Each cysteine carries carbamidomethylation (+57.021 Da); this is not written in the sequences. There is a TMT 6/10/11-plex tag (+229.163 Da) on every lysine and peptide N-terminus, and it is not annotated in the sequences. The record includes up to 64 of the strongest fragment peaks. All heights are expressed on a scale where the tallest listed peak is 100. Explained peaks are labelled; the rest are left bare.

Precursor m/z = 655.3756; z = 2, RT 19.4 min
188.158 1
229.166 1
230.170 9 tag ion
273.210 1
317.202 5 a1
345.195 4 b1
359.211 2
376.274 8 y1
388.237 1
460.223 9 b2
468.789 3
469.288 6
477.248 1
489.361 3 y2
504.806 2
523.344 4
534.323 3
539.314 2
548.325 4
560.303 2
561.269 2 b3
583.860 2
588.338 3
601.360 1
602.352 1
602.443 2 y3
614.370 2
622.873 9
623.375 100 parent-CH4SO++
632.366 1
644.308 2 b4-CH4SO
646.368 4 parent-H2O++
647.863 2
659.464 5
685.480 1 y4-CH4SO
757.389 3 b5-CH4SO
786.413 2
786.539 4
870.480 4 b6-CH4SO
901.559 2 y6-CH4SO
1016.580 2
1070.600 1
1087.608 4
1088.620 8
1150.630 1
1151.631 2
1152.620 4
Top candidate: DDTM(+15.99)LLK - 90%
Modified residues: oxidation on M4; Cleavages seen: 6 of 6; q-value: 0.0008; Organism: Gallus gallus; Order not shown by the fragments: none

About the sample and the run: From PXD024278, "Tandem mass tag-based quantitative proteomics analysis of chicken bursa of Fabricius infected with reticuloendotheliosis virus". The sample comes from Gallus gallus. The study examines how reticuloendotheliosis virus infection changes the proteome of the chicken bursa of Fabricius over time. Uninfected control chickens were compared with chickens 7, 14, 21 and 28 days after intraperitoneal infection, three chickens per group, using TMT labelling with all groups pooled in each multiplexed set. Recorded for this sample: strain: specific-pathogen-free chicken; material: bursa of Fabricius; fraction: 5. Peptides were produced with trypsin as the protease. For these measurements the instrument was Q Exactive Plus and fragmentation was done by HCD.